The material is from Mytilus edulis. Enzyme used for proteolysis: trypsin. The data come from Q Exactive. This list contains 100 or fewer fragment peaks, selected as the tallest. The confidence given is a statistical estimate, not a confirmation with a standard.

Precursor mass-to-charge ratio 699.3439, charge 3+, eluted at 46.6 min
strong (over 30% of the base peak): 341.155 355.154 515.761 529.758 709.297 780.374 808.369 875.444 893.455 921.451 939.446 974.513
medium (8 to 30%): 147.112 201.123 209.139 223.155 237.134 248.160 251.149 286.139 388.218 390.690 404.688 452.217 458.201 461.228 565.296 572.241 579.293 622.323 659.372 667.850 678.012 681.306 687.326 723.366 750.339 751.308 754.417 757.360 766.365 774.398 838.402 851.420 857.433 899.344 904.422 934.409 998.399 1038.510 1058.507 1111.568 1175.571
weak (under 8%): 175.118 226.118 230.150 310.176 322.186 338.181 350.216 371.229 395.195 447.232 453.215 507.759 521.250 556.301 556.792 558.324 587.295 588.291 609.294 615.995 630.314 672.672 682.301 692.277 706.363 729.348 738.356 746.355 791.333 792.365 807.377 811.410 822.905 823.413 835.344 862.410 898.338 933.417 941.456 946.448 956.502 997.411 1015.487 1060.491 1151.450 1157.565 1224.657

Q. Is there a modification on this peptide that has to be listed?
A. The answer is yes: oxidation on M17.

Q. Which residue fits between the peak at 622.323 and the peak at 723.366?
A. A difference of 101.043 is observed; it matches threonine (T), residue mass 101.048.

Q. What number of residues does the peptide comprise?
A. It contains 19 residues.

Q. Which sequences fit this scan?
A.
* ADRDNHVLHVTDTGIGM(ox)TK (99%)

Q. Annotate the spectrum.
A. y1 (147.112); internal VT (201.123); internal HV-CO (209.139); internal LH-CO (223.155); y2-H2O (230.150); internal HV (237.134); y2 (248.160); internal LH (251.149); internal HVT (338.181); internal HVL (350.216); b6++ (355.154); y4-CH4SO (388.218); y3 (395.195); b7++ (404.688); y4 (452.217); b4 (458.201); b8++ (461.228); b9-NH3++ (521.250); b9++ (529.758); y6-CH4SO (558.324); y5 (565.296); b5 (572.241); b10++ (579.293); y11++ (588.291); y6 (622.323); y7-CH4SO (659.372); prec-CH4SO+++ (678.012); a6 (681.306); b12++ (687.326); b6-NH3 (692.277); b6 (709.297); y7 (723.366); b13-NH3++ (729.348); b14-H2O++ (757.360); b14++ (766.365); y8-CH4SO (774.398); a7 (780.374); b7-NH3 (791.333); b7 (808.369); y15-NH3++ (811.410); b15++ (822.905); b15++ 13C (823.413); y8 (838.402); b16++ (851.420); y9-CH4SO (875.444); a8 (893.455); b8-NH3 (904.422); b8 (921.451); y9 (939.446); y10-CH4SO (974.513); y10 (1038.510); b9 (1058.507); y11-CH4SO (1111.568); b10 (1157.565); y11 (1175.571); y12-CH4SO (1224.657)

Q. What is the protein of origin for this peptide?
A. HSP90B (MEDL_30204, A0A8S3S5L7), residues 140 to 158.

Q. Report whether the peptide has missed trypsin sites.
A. missed=1; after R3.